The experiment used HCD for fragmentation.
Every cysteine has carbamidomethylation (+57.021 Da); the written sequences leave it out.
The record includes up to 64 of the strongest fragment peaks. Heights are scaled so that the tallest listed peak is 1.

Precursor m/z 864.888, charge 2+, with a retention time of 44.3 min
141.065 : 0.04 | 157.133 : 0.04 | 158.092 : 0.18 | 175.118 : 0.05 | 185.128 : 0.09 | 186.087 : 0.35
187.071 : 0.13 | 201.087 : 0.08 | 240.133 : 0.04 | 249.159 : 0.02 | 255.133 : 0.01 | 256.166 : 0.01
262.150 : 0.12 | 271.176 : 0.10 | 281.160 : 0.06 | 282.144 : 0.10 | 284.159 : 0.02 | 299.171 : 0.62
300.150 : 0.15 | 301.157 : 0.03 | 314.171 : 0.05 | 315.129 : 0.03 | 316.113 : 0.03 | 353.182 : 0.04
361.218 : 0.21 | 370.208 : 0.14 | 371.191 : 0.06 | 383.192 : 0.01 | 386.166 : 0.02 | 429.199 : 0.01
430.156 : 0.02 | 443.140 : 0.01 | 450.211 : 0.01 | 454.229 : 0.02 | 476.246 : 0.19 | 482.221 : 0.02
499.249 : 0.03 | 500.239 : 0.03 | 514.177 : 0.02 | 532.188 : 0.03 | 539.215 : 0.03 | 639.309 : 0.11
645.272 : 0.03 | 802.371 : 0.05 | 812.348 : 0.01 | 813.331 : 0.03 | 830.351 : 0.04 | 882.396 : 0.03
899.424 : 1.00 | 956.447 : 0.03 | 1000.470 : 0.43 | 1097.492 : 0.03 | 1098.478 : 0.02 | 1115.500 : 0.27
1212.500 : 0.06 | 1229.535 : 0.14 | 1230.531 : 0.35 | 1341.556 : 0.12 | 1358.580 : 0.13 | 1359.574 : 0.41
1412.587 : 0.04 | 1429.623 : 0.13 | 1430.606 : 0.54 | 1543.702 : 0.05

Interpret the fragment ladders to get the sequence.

A neutral mass of 1727.761 Da follows from the precursor at m/z 864.888 with charge 2+.

The y-ion series, read from the C-terminus, with a start of 19.018 (water plus a proton):
y1 175.118: +156.100 = R
y2 262.150: +87.032 = S
y3 361.218: +99.068 = V
y4 476.246: +115.028 = D
y5 639.309: +163.063 = Y
y6 802.371: +163.062 = Y
y7 899.424: +97.053 = P
y8 1000.470: +101.046 = T
y9 1115.500: +115.030 = D
y10 1230.531: +115.031 = a mass that would fit D
y11 1359.574: +129.043 = E
y12 1430.606: +71.032 = A
y13 1543.702: +113.096 = L/I
What remains between the final y ion and the whole peptide (MH+)? 185.07 = a mass that would fit A + N, or G + Q

b series, reading in from the N-terminus, initial value a proton (1.007):
b2 186.087: +185.080 = a mass that would fit A + N, or G + Q
b3 299.171: +113.084 = L/I
b4 370.208: +71.037 = A
b5 499.249: +129.041 = E
b(n) 830.351: +331.102 = a gap of unknown composition

Combined: [185.080]LAE[115.031]DTPYYDVSR. These steps give only the mass of each gap. Each L may be isoleucine.

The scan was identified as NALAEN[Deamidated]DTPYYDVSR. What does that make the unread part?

185.080 Da is NA, whose residues add up to 185.080.
115.031 Da is N[Deamidated], whose residues add up to 115.027.
Total: 1727.764 Da calculated, 1727.761 Da from the precursor.

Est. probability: 0.99
Fragment matches: 175.118 y1, 262.150 y2, 361.218 y3, 476.246 y4, 639.309 y5, 802.371 y6, 899.424 y7, 450.211 y7++, 1000.470 y8, 1115.500 y9, 1230.531 y10, 1359.574 y11, 1430.606 y12, 1543.702 y13, 186.087 b2, 299.171 b3, 370.208 b4, 499.249 b5, 830.351 b8, 882.396 y7-NH3, 1097.492 y9-H2O, 1098.478 y9-NH3, 1341.556 y11-H2O, 1412.587 y12-H2O, 281.160 b3-H2O, 282.144 b3-NH3, 353.182 b4-NH3, 482.221 b5-NH3, 812.348 b8-H2O, 813.331 b8-NH3, 158.092 a2, 271.176 a3, 157.133 AL-CO internal, 185.128 AL internal, 201.087 AE internal, 256.166 ALA internal, 314.171 LAE internal, 316.113 AEN[Deamidated] internal, 429.199 LAEN[Deamidated] internal, 539.215 PYYD internal